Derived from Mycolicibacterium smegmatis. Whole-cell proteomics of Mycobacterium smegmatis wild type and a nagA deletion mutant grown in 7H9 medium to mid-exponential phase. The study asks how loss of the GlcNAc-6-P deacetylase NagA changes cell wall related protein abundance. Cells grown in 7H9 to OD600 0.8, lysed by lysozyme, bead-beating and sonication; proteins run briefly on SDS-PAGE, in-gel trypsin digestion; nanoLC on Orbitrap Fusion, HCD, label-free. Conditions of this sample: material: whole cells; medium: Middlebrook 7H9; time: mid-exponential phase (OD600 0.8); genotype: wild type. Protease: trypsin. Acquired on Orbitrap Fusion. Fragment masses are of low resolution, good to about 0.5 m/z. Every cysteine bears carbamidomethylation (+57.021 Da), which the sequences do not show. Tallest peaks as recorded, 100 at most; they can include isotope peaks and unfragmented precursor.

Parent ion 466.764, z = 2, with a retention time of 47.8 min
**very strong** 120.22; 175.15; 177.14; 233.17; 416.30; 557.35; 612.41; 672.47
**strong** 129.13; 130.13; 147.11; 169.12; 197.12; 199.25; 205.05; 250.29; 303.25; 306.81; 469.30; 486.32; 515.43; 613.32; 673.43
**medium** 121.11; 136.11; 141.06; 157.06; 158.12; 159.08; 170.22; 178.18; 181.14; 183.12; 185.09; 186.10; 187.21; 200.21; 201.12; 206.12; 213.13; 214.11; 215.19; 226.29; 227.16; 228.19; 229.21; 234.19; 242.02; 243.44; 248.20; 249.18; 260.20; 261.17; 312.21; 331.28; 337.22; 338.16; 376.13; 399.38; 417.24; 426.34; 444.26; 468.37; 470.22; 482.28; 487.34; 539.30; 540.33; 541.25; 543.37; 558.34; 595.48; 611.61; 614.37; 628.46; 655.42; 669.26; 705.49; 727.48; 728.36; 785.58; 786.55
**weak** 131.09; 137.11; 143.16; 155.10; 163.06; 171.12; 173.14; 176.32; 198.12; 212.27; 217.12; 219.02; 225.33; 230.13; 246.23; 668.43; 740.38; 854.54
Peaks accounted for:
175.15 → y1
486.32 → y4
557.35 → y5
672.47 → y6
785.58 → y7
376.13 → b3
158.12 → y1-NH3
469.30 → y4-NH3
539.30 → y5-H2O
655.42 → y6-NH3
740.38 → b7-H2O
233.17 → a2
470.22 → y4-NH3 isotope
487.34 → y4 isotope
558.34 → y5 isotope
673.43 → y6 isotope
786.55 → y7 isotope
Candidate sequences:
* FIDAPTLR | 99%
Modifications: none
Theoretical neutral mass: 931.5127 Da
Intensity explained: 32%
Bonds covered: 5 of 7
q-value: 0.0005
Taxon: Mycolicibacterium smegmatis
Residues the ladder does not order: P5-L7